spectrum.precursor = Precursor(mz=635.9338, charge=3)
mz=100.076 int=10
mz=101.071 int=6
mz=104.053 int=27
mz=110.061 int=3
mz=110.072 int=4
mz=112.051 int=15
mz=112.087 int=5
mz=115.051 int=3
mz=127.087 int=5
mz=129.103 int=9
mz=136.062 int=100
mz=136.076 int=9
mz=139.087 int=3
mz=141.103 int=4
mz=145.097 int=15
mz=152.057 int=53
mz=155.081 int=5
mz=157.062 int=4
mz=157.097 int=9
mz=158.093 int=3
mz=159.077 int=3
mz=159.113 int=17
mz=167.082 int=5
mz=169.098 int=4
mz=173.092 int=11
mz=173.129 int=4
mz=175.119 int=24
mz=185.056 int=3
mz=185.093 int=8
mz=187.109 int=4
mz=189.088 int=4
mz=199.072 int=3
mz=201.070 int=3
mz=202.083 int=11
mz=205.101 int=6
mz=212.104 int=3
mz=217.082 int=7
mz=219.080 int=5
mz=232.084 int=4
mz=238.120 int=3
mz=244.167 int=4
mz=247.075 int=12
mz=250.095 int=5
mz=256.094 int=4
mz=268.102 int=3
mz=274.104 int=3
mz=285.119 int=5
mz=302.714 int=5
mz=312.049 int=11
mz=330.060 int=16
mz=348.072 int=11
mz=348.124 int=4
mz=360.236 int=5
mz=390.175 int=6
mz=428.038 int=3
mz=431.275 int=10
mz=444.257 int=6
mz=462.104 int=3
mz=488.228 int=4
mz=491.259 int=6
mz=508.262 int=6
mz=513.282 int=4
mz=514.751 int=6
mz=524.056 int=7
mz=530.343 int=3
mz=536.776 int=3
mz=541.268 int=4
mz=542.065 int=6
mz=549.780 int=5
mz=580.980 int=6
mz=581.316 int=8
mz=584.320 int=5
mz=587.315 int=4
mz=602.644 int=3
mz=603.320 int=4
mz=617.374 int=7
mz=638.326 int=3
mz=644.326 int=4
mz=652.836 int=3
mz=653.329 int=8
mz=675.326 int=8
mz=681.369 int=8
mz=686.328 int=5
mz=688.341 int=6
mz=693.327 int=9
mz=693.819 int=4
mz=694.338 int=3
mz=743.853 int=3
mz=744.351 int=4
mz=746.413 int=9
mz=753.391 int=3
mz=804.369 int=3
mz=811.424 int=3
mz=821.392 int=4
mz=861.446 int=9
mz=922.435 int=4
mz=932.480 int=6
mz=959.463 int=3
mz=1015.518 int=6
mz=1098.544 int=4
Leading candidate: ATMDTGDTT[Phospho]ADESVAGKR, strong, 90%; else ATMDT[Phospho]GDTTADESVAGKR, very weak, 5%
Positional isomers that this scan does not fully resolve.
Modified residues: phosphorylation on T9 | Elemental formula: C71H121N22O35PS | Calculated mass: 1904.7823 Da | Matched intensity: 22% | Backbone bonds with an ion: 9 of 17 | Order taken from the database: A1-T2, M3-T9, G16-K17
Peak identities for the leading candidate:
m/z 104.05: imm M
m/z 112.09: imm R-NH3
m/z 145.10: a2
m/z 155.08: b2-H2O
m/z 158.09: y1-NH3
m/z 173.09: b2
m/z 175.12: y1
m/z 256.09: internal-DTG-H2O
m/z 274.10: internal-DTG
m/z 348.12: internal-TMD
m/z 360.24: y3
m/z 431.28: y4
m/z 508.26: y10-H3PO4^2
m/z 530.34: y5
m/z 617.37: y6
m/z 746.41: y7
m/z 861.45: y8
m/z 932.48: y9
m/z 1015.52: y10-H3PO4

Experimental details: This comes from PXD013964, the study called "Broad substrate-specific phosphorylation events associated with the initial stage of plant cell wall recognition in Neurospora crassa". Source species: Neurospora crassa. Recorded for this sample: strain: FGSC 2489; genotype: wild type; medium: Vogel's salts, pre-grown on 2% sucrose; treatment: glucomannodextrins; dose: 2 mM; time: 2 minute; extract: IMAC phosphopeptide enrichment. Note that the instrument was Q Exactive.